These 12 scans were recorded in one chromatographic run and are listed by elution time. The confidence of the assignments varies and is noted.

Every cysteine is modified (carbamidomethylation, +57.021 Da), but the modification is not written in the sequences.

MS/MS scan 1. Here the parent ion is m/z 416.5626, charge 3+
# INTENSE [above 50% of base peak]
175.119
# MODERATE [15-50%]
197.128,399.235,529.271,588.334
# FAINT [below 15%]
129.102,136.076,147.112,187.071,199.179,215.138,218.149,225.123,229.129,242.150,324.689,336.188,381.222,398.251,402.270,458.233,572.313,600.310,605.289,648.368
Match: ARTEAAPYLQK
Match probability: 0.85
Mass error: -0.8 ppm | Backbone bonds with an ion: 4 of 10 | Protein match: Polyamine:pyruvate transaminase (spuC-II, Q88CJ8) | Protein positions: 349-359 | Order taken from the database: A1-E4, P7-Q10
Fragment ions: 529.27: b5, 129.10: y1-18, 324.69: y5(2+), 648.37: y5, 600.31: b6, 458.23: b4, 136.08: imm(Y), 147.11: y1, 572.31: a6

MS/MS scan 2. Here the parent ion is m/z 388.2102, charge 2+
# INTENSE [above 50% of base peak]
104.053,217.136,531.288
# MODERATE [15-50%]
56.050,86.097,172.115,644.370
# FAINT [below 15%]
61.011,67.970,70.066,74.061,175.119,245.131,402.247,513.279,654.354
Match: MLEGLGR
Match probability: 0.85
Mass error: +0.0 ppm | Backbone bonds with an ion: 4 of 6 | Order taken from the database: G4-G6
Fragment ions: 217.14: a2, 531.29: y5, 104.05: imm(M), 644.37: y6, 86.10: imm(L/I), 175.12: y1, 402.25: y4, 245.13: b2, 513.28: y5-18

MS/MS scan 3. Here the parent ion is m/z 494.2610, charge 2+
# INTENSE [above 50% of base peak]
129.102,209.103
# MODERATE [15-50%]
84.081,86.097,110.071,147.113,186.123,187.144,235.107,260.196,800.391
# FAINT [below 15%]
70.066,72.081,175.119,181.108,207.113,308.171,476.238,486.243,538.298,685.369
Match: unknown

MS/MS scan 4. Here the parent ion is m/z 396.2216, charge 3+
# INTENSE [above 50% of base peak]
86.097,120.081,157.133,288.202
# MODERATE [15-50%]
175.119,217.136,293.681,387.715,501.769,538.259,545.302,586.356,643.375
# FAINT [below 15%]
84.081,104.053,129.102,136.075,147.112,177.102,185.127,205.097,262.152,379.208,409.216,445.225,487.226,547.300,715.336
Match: ALIDASGRDIR
Match probability: 0.80
Fragment ions: 86.10: imm(L/I), 288.20: y2, 157.13: a2, 501.77: y9(2+), 175.12: y1, 387.72: y7(2+), 445.23: y8(2+), 185.13: b2

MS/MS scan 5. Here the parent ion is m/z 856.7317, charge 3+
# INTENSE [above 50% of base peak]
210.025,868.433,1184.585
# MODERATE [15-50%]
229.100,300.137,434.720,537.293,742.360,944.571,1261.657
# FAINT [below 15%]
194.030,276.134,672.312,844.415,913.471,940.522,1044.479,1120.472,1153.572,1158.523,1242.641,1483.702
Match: EQTWRDEVNEQGEVPVMEHAGK
Match probability: 0.60
Fragment ions: 868.43: y8, 434.72: y8(2+), 1153.57: y11, 1044.48: b8, 672.31: y6, 1158.52: b9

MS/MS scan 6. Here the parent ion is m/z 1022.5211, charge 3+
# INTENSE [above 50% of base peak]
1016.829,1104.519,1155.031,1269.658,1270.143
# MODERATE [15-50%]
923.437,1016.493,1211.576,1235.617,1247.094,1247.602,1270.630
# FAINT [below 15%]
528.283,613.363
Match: not identified

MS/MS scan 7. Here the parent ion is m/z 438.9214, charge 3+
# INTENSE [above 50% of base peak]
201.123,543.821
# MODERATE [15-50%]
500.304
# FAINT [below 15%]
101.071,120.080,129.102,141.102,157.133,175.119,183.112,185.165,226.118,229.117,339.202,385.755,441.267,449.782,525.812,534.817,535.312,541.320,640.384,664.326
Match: DLSTQIVNLRR
Match probability: 0.95
Mass error: +0.6 ppm | Backbone bonds with an ion: 5 of 10 | Protein match: Membrane protein (PP_0707, Q88PZ1) | Protein positions: 151-161 | Order taken from the database: D1-L2, I6-R10
Fragment ions: 543.82: y9(2+), 201.12: a2, 500.30: y8(2+), 229.12: b2, 175.12: y1, 449.78: y7(2+), 385.76: y6(2+), 535.31: y9-17(2+), 101.07: imm(Q), 640.38: y5-17, 534.82: y9-18(2+), 541.32: y4-17, 441.27: y7-17(2+)

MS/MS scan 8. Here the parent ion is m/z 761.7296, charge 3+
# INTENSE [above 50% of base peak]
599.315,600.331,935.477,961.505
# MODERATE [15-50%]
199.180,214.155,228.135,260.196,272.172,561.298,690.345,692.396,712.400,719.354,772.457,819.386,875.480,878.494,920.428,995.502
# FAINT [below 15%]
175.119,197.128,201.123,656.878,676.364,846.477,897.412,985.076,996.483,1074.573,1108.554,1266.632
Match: IITHPNFNGNTLDNDIMLIK
Match probability: 0.90
Mass error: -2.6 ppm | Backbone bonds with an ion: 5 of 19 | Protein match: Trypsin (P00761) | Protein positions: 78-97 | Order taken from the database: I1-N10, N14-L18, I19-K20
Fragment ions: 961.51: y8, 199.18: a2, 260.20: y2, 719.35: b13(2+), 1074.57: y9, 846.48: y7, 1108.55: b10

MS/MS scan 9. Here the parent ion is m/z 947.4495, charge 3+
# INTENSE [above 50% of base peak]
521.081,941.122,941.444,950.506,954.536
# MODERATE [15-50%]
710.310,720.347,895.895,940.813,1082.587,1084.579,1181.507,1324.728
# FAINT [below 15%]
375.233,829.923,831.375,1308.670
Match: unidentified

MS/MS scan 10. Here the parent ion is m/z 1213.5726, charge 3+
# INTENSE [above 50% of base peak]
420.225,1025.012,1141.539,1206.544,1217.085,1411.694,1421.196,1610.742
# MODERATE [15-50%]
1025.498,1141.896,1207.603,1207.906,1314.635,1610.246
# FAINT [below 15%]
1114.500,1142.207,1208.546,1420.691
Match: TDKSAFSFQGHPEASPGPTDVAPLFDRFTDAMAK
Match probability: 0.60
Fragment ions: 1217.09: y23(2+), 1025.01: y19(2+), 420.23: y4, 1206.54: b11, 1610.74: b30(2+) M+1, 1141.54: y32(3+), 1411.69: y12, 1207.91: p-17(3+), 1314.64: y11, 1610.25: b30(2+), 1114.50: b22(2+)

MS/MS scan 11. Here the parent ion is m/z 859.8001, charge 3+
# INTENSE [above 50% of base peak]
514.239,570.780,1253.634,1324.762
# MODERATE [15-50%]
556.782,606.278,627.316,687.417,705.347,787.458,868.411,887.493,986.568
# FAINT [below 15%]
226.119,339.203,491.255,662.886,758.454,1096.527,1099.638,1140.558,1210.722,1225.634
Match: HRYEVNNNLLPQLVEAGLVVSGR
Match probability: 0.85
Mass error: -1.5 ppm | Backbone bonds with an ion: 8 of 22 | Protein match: CTP synthase (pyrG, Q88MG1) | Protein positions: 468-490 | Order taken from the database: H1-N8, P11-Q12, G17-R23
Fragment ions: 1324.76: y13, 514.24: b8(2+), 1253.63: b10, 570.78: b9(2+), 887.49: y9, 986.57: y10, 687.42: y7, 627.32: b10(2+), 226.12: internal-PQ, 662.89: y13(2+), 339.20: internal-LPQ, 758.45: y8, 1099.64: y11, 1140.56: b9

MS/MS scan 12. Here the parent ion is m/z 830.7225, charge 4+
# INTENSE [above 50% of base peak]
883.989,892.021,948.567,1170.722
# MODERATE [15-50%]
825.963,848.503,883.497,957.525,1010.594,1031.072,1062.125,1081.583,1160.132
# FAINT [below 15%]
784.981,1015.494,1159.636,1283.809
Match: no confident match

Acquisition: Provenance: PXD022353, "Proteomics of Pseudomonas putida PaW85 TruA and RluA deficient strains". Derived from Pseudomonas putida KT2440. Digested with trypsin. MS used: LTQ Orbitrap XL.